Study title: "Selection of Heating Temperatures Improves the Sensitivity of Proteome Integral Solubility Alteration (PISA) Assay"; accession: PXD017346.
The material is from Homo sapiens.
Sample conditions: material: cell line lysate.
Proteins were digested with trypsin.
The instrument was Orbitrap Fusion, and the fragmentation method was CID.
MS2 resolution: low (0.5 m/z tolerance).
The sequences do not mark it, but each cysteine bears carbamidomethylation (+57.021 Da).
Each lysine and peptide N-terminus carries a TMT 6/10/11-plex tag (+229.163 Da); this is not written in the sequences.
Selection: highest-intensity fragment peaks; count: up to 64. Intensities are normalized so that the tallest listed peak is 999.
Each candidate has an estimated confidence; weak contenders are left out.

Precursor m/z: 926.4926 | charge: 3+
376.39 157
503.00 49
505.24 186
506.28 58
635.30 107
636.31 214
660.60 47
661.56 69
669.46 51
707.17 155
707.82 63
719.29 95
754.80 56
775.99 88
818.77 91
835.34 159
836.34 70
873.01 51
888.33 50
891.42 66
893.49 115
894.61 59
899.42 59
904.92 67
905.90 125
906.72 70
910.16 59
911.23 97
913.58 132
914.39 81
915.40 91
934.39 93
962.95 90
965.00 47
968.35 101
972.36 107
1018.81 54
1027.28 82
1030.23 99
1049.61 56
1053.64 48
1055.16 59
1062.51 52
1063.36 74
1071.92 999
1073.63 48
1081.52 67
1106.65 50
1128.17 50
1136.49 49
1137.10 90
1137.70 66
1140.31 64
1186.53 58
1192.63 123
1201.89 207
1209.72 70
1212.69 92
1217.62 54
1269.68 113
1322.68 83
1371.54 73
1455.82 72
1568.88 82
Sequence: IYNLGTGTGYSVLQM[Oxidation]VQAMEK
How sure: 99%
Other possibilities: none close
Mods: oxidation on M15
Chemical formula: C117[13C]8H203N27[15N]2O37S2
Theoretical neutral mass: 2776.4545 Da
Precursor mass error: +0.5 ppm
Bond coverage: 15 of 20
Neutral mass: 2776.456 Da
Assigned peaks: 376.39 y1, 505.24 y2, 635.30 b10^2+, 636.31 y3, 707.17 y4, 719.29 b12-H2O^2+, 754.80 y11^2+, 775.99 b13-H2O^2+, 835.34 y5, 891.42 b6, 913.58 b15-H2O^2+, 915.40 y14^2+, 934.39 y6, 962.95 b16-H2O^2+, 972.36 b16^2+, 1027.28 b17-H2O^2+, 1049.61 b8, 1062.51 b18-H2O^2+, 1071.92 b18^2+, 1081.52 y7, 1106.65 b9, 1136.49 y19^2+, 1192.63 b20-H2O^2+ or y8-NH3, 1201.89 b20^2+, 1269.68 b10, 1322.68 y9, 1455.82 b12, 1568.88 b13